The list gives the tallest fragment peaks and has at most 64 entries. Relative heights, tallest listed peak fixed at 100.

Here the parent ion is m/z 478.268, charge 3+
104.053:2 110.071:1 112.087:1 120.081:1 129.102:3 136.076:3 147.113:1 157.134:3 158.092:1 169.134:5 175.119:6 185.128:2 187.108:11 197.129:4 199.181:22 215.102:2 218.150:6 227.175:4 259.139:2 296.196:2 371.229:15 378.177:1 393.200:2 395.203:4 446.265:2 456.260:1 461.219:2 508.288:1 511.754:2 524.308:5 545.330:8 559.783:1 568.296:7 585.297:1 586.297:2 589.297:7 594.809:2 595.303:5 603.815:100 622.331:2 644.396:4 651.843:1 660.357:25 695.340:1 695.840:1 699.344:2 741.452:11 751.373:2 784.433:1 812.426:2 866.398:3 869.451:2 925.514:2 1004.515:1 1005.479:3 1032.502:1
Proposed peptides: {"LIAIRDENIGYR": 0.99}
Formula: C63H105N19O19
Explained intensity: 65%
Bonds covered: 10 of 11
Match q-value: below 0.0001
Protein match: Tetratricopeptide TPR_2 repeat protein (Amuc_1943, B2UNP0)
Measured neutral mass: 1431.782 Da
Fragment ions: {"112.087": "R-NH3 immonium", "136.076": "Y immonium", "157.134": "internal-IA-CO", "158.092": "y1-NH3+", "175.119": "y1+", "185.128": "internal-IA", "199.181": "a2+", "227.175": "b2+", "378.177": "y3-NH3+", "395.203": "y3+", "456.260": "internal-AIRD", "508.288": "y4+", "511.754": "y8++", "559.783": "y9-NH3++", "568.296": "y9++", "594.809": "y10-H2O++", "595.303": "y10-NH3++", "603.815": "y10++", "622.331": "y5+", "651.843": "y11-NH3++", "660.357": "y11++", "751.373": "y6+", "866.398": "y7+", "925.514": "b8+", "1005.479": "y8-NH3+"}

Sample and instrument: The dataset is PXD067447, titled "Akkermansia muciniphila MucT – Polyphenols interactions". The sample derives from Akkermansia muciniphila ATCC BAA-835. Sample details: strain: MucT (ATCC BAA-835); material: cells; medium: basal medium; treatment: vehicle control; time: 12 h. The sample was digested using trypsin. Setup: Orbitrap Exploris 480, HCD.